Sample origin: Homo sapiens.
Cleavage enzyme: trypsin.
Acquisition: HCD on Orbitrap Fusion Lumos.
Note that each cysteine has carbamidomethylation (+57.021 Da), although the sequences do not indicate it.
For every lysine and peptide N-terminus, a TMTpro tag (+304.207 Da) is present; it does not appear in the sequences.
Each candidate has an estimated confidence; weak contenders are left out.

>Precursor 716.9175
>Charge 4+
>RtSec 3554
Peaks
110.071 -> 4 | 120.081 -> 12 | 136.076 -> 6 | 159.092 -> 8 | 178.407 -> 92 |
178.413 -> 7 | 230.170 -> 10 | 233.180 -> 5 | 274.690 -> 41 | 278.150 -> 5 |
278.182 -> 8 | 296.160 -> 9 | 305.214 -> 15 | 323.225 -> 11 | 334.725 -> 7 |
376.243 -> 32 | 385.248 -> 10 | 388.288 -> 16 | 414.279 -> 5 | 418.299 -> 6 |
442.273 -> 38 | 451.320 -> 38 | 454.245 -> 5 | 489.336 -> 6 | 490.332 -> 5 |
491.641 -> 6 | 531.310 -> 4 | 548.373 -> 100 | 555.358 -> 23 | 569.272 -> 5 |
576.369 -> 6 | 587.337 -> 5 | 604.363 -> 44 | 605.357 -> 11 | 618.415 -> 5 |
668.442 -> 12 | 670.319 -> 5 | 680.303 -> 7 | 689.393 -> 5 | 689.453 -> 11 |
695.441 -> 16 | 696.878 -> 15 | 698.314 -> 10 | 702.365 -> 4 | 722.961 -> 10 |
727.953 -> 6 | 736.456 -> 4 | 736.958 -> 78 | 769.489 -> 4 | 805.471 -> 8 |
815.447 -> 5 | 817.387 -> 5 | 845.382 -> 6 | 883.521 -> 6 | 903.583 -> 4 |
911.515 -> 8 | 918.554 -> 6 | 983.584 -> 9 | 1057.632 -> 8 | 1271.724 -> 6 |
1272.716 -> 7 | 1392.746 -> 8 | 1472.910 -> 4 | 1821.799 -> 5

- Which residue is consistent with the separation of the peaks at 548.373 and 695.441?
  For a gap of 147.068, the match is phenylalanine (F), with residue mass 147.068.

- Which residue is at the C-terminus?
  Residue: lysine (K).

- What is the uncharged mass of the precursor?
  The m/z less the proton mass (1.00728), all multiplied by 4, is 2863.641 Da.

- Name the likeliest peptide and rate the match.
  HIITVDGKPPTWSEFPK (99%)

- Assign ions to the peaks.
  110.071 imm. H
120.081 imm. F
159.092 imm. W
274.690 y2^2
278.150 internal-PPT-H2O
278.182 b2^2
296.160 internal-PPT
305.214 whole tag
334.725 b3^2
376.243 b4-H2O^2
385.248 b4^2
414.279 a1
442.273 b1
451.320 y1
490.332 internal-GK
491.641 b8^3
548.373 y2
555.358 b2
569.272 internal-PPTWS
605.357 internal-DGK
668.442 b3
695.441 y3
696.878 y9^2
698.314 internal-PPTWSE
727.953 b8-H2O^2
736.958 b8^2
769.489 b4
911.515 y5
983.584 b6
1392.746 y9
1472.910 b8